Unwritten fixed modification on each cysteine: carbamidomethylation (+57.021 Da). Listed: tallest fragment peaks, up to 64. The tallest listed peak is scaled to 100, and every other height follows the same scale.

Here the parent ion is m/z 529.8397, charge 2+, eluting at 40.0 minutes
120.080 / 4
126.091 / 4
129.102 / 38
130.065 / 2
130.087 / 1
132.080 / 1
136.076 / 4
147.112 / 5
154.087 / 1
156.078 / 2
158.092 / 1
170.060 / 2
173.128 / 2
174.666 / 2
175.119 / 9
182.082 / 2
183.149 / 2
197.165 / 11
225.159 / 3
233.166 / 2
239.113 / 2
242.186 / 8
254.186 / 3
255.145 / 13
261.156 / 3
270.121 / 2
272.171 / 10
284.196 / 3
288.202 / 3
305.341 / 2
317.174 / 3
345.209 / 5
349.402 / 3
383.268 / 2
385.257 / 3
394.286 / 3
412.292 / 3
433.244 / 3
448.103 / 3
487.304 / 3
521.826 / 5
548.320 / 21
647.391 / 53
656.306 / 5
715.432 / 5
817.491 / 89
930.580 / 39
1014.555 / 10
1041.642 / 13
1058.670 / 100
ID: KIK(ac)VYLPR, probability 90%
Formula: C51H87N13O11
Monoisotopic mass: 1057.6648 Da
Intensity explained: 72%
Order not shown by the fragments: none
Fragment ions: {"1058.67": "p", "817.49": "y6", "647.39": "y5", "930.58": "y7", "548.32": "y4", "255.15": "y2-NH3", "272.17": "y2", "175.12": "y1", "242.19": "b2", "126.09": "imm(K(ac)-NH3)", "136.08": "imm(Y)", "385.26": "y3", "394.29": "b3-H2O", "225.16": "b2-NH3", "284.20": "int(IK(ac))", "412.29": "b3", "433.24": "int(K(ac)VY)", "383.27": "int(IK(ac)V)", "158.09": "y1-NH3"}

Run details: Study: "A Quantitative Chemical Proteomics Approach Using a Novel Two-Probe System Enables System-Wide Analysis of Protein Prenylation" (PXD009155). The study's record names Homo sapiens and Mus musculus. Digestion protease: trypsin. Tandem mass spectra were obtained on Q Exactive.